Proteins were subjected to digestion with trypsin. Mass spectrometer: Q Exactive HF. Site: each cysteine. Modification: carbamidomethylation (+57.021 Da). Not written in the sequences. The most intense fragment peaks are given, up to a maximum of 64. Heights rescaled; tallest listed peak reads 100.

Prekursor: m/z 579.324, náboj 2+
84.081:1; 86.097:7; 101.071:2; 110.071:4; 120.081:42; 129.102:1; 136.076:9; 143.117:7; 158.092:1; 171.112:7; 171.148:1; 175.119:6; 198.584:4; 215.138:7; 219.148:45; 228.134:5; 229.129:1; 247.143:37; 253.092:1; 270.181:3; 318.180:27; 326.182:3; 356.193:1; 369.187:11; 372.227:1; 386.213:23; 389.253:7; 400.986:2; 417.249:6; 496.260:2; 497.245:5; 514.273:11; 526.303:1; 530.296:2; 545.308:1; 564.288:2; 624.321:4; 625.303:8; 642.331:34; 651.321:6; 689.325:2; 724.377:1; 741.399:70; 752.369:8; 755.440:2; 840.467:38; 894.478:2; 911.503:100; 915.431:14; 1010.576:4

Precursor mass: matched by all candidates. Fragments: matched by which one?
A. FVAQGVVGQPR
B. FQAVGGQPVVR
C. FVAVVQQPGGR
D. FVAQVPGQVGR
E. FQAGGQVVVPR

C fits best.

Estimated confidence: 99%
Assigned peaks:
101.07,imm. Q
120.08,imm. F
143.12,VA-28 internal
158.09,y1-17
171.11,VA internal
175.12,y1
219.15,a2
228.13,VQ internal
247.14,b2
270.18,VAV internal
318.18,b3
356.19,VQQ internal
369.19,y4-17
386.21,y4
389.25,a4
417.25,b4
497.25,y5-17
514.27,y5
625.30,y6-17
642.33,y6
724.38,y7-17
741.40,y7
840.47,y8
894.48,y9-17
911.50,y9
1010.58,y10
Further peaks fit a co-eluting peptide: EIYTSQFNR [z=2] - y4 564.29, y5 651.32, y6 752.37, y7 915.43